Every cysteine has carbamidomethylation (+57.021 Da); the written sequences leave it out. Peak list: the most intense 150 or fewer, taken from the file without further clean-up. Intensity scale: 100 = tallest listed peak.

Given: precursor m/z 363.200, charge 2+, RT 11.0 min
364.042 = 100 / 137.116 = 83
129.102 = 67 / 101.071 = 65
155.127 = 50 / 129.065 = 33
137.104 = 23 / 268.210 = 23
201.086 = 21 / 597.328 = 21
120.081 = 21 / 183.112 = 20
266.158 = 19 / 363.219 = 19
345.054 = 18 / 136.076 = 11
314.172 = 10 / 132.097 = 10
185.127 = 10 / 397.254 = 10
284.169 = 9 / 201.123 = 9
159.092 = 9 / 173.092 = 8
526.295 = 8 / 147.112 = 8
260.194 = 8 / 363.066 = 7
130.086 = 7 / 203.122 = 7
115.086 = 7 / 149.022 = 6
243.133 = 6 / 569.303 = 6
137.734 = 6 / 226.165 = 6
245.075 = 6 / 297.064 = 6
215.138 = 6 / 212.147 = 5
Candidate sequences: {"GAAELEK(+8)": 0.99}
Modified residues: a heavy SILAC label on K7
Cleavages seen: 5 of 6
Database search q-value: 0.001
Taxon: Homo sapiens
Observed mass: 724.385 Da
Identified fragments: 101.071 a2+, 129.065 b2+, 137.116 y1-H2O+, 155.127 y1+, 266.158 y2-H2O+, 284.169 y2+, 314.172 internal AEL, 397.254 y3+, 526.295 y4+, 597.328 y5+

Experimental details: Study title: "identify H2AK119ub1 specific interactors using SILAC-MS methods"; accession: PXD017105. organism=Homo sapiens. Sample conditions: strain: HEK293T; material: nuclear extract pull-down; extract: mononucleosome pull-down, in-gel digest; bait: H2AK119ub1 mononucleosome and unmodified H2A mononucleosome mixed. The protein sample was treated with trypsin for digestion. Instrument: Q Exactive, HCD.